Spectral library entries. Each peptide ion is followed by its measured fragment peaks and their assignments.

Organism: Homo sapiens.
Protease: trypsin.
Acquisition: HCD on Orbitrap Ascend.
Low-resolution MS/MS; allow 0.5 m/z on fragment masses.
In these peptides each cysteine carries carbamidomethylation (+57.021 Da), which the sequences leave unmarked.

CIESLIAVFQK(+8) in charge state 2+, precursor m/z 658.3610
- 133.06 73 <a1>
- 136.09 69
- 155.11 112 <y1>
- 169.13 237
- 173.07 113
- 185.08 60
- 197.11 87
- 201.08 108
- 229.05 91
- 246.06 1000 <a2>
- 246.99 82
- 265.11 61 <y2-H2O>
- 266.16 124 <y2-NH3>
- 274.09 186 <b2>
- 276.08 79
- 283.11 68 <y2>
- 284.12 99
- 296.15 58
- 314.21 72
- 383.23 62
- 385.24 65 <b3-H2O>
- 403.15 125 <b3>
- 430.29 249 <y3>
- 472.20 83 <b4-H2O>
- 529.29 114 <y4>
- 537.30 94
- 558.29 135
- 585.34 77 <b5-H2O>
- 600.38 240 <y5>
- 613.34 75
- 713.49 220 <y6>
- 733.43 384
- 826.57 118 <y7>
- 889.56 164
- 913.58 250 <y8>
- 919.51 387
- 1018.60 102
- 1024.63 72 <y9-H2O>
- 1042.64 563 <y9>
- 1115.64 102
Certainty: 99%